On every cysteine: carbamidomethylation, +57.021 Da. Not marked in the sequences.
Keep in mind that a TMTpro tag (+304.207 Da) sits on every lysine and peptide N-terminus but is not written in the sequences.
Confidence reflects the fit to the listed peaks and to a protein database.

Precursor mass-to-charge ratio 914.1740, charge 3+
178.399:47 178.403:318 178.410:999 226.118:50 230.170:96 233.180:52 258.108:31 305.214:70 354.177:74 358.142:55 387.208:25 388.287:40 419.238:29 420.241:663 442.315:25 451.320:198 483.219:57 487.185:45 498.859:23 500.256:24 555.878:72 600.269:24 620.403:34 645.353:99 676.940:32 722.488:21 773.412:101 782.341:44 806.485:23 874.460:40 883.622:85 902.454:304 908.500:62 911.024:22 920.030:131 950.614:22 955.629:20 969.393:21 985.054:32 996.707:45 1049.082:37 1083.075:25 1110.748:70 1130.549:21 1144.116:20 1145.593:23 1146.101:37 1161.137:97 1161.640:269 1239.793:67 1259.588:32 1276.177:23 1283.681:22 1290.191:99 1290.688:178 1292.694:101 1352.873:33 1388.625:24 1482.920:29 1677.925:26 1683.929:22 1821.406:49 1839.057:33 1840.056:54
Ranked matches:
* DPQQEPMEEIENLKK | very high
Modifications: only the fixed ones | Mass error: +2.4 ppm | Matched intensity: 51% | Bond coverage: 12 of 14 | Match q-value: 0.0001 | Protein's organism: Homo sapiens
What each peak is: 451.32 = y1 +K | 883.62 = y2 +K | 442.32 = y2(2+) | 996.71 = y3 +L | 498.86 = y3(2+) | 1110.75 = y4 +N | 555.88 = y4(2+) | 1239.79 = y5 +E | 620.40 = y5(2+) | 1352.87 = y6 +I | 676.94 = y6(2+) | 1839.06 = y10 | 920.03 = y10(2+) | 1161.14 = y14(2+) | 420.24 = b1 +D | 645.35 = b3 +PQ | 773.41 = b4 +Q | 902.45 = b5 +E | 1130.55 = b7 +PM | 1259.59 = b8 +E | 1388.63 = b9 +E | 1145.59 = b14(2+) | 911.02 = y10-18(2+) | 874.46 = a5 | 908.50 = parent-17(3+) | 226.12 = PQ internal | 258.11 = QE internal | 354.18 = PQQ internal | 358.14 = EPM internal | 483.22 = PQQE internal | 487.19 = EPME internal | 600.27 = PMEEI internal | 305.21 = tag ion | 1146.10 = b14(2+) isotope | 1840.06 = y10 isotope

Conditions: Sample: Homo sapiens. Peptides were generated by digestion with trypsin. Fragmentation: HCD; instrument: Orbitrap Fusion Lumos.